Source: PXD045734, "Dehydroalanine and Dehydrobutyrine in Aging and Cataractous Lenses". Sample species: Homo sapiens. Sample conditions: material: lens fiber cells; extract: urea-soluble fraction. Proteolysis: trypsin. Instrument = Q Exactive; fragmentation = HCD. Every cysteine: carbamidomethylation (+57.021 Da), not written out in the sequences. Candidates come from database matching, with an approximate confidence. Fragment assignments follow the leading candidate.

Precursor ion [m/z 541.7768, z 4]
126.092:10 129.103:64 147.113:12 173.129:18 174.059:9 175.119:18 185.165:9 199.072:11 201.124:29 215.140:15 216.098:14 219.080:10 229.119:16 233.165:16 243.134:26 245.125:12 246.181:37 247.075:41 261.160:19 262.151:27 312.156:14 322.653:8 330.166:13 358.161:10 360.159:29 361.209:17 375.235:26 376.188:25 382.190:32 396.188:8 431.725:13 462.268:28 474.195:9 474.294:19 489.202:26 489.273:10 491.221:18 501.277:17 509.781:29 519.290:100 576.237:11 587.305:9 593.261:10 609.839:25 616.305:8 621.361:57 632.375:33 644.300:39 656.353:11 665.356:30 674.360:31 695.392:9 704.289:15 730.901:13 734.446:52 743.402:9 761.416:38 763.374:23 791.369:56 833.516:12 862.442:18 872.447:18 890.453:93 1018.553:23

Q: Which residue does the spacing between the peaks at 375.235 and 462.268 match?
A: The distance between the peaks is 87.033, which fits the residue mass of serine (S), 87.032.

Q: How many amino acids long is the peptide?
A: Its length is 19 residues.

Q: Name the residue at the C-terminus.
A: Arginine (R).

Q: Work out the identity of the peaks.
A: 173.129 = internal SL-CO, 175.119 = y1, 201.124 = internal SL, 215.140 = internal LE-CO, 216.098 = internal SQ, 219.080 = a2, 229.119 = internal DL, 243.134 = internal LE, 245.125 = y2-NH3, 247.075 = b2, 262.151 = y2, 312.156 = internal LES-H2O, 330.166 = internal LES, 358.161 = internal DLE, 360.159 = b3, 375.235 = y3, 462.268 = y4, 489.202 = b4, 501.277 = y5-H2O, 509.781 = y9^2, 519.290 = y5, 576.237 = b5, 609.839 = y11^2, 632.375 = y6, 665.356 = y12-H2O^2, 674.360 = y12^2, 704.289 = b6, 730.901 = y13^2, 743.402 = y7-H2O, 761.416 = y7, 872.447 = y8-H2O, 890.453 = y8, 1018.553 = y9

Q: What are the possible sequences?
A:
1. MDLESQIESLKEELGSLSR	near certain

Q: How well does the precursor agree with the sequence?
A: Calculation gives m/z 541.7755, hence an error of +2.4 ppm.

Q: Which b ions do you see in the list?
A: b2, b3, b4, b5 and b6.